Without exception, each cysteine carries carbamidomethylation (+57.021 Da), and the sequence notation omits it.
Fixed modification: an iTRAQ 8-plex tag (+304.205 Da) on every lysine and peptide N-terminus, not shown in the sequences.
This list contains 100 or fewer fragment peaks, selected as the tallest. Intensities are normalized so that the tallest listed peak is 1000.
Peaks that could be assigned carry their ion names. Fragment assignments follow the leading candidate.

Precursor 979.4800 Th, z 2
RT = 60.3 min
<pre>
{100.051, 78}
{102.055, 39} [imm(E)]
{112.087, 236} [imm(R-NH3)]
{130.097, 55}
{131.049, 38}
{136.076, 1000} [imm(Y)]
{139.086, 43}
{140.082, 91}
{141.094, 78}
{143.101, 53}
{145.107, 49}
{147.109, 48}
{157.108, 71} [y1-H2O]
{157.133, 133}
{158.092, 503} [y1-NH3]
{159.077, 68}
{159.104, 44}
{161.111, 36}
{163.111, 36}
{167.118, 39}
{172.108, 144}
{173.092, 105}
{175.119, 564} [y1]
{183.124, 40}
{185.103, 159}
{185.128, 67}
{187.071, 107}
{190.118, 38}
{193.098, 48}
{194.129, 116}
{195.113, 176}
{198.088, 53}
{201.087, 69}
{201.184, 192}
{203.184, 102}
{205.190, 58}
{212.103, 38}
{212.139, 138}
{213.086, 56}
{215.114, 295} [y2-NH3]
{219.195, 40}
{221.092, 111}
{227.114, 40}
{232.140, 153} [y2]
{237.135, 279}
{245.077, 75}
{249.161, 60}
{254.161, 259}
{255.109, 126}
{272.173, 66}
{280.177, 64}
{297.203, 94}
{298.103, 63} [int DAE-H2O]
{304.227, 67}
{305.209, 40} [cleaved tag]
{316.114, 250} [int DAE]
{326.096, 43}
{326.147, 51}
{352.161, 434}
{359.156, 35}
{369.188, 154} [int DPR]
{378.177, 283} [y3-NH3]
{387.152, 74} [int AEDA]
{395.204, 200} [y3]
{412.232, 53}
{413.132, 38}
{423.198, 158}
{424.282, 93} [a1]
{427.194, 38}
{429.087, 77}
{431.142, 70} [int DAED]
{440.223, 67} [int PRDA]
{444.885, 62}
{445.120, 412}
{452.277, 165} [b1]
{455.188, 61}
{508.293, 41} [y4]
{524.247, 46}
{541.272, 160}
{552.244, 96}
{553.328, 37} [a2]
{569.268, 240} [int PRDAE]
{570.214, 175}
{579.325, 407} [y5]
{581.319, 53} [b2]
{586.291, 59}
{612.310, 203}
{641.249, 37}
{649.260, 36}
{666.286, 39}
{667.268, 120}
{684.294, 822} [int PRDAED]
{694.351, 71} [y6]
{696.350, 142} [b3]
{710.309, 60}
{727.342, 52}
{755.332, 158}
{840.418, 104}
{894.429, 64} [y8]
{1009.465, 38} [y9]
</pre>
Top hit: FEDPRDAEDAIYGR
Match confidence: high, 99%
Chemical formula: C78[13C]7H128N23[15N]O29; Theoretical neutral mass: 1956.9484 Da; Precursor mass error: -1.5 ppm; Matched intensity: 48%; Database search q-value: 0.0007; Order taken from the database: P4-R5, A7-E8

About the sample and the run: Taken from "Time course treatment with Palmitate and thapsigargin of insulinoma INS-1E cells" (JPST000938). Organism(s): Rattus rattus. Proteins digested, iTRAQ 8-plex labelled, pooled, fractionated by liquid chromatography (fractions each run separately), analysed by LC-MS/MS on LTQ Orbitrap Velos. Sample conditions: material: INS-1E insulinoma cells; strain: INS-1E. Digestion protease: trypsin. The spectra come from LTQ Orbitrap Velos, and fragmentation was by HCD.